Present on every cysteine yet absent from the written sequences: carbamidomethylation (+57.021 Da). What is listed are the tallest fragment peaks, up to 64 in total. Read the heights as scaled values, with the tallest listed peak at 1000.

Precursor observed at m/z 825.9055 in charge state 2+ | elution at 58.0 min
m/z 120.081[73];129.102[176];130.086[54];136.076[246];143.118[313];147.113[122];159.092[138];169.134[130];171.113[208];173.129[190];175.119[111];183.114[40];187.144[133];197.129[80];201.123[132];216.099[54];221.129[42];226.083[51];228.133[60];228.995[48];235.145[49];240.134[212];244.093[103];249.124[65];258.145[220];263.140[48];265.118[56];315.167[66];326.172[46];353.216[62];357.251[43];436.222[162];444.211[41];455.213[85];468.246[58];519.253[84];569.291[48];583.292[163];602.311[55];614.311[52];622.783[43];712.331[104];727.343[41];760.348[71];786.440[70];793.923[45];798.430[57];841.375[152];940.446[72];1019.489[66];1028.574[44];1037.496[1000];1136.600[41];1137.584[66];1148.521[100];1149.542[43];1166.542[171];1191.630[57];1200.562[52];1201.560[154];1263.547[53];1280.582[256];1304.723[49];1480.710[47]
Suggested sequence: GISLNQ[+0.9840]PVEEFGTMK, 95%
Modifications: deamidation on Q6
Elemental formula: C72H115N17O25S
Precursor mass error: -0.4 ppm
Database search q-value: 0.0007
Observed mass: 1649.796 Da
Residues whose order the peaks leave open: G1-I2, G12-M14
What each peak is: y(9) = 1037.496, a(2) = 143.118, y(11) = 1280.582, b(3) = 258.145, b(3)-H2O = 240.134, b(2) = 171.113, internal IS-CO = 173.129, y(1)-H2O = 129.102, y(10) = 1166.542, y(5) = 583.292, y(4) = 436.222, y(7) = 841.375, internal IS = 201.123, internal PV-CO = 169.134, y(1) = 147.113, y(6) = 712.331, internal NQ[+0.9840] = 244.093, y(10)-H2O = 1148.521, internal Q[+0.9840]PVE = 455.213, y(9)^2 = 519.253, internal PV = 197.129, imm. F = 120.081, y(8) = 940.446, internal SLN = 315.167, y(9)-H2O = 1019.489, b(4)-H2O = 353.216, internal LN = 228.133, b(5)-NH3 = 468.246, internal NQ[+0.9840]-CO = 216.099, y(1)-NH3 = 130.086, y(11)-NH3 = 1263.547, b(6) = 614.311, y(13) = 1480.710, internal Q[+0.9840]PV = 326.172, internal SLNQ[+0.9840] = 444.211, internal IS-H2O = 183.114

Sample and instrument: Recorded for this sample: organism: Metallosphaera javensis; material: whole cells; treatment: none (host monoculture). Enzyme: trypsin. MS2 spectra: HCD, acquired on Orbitrap Exploris 480.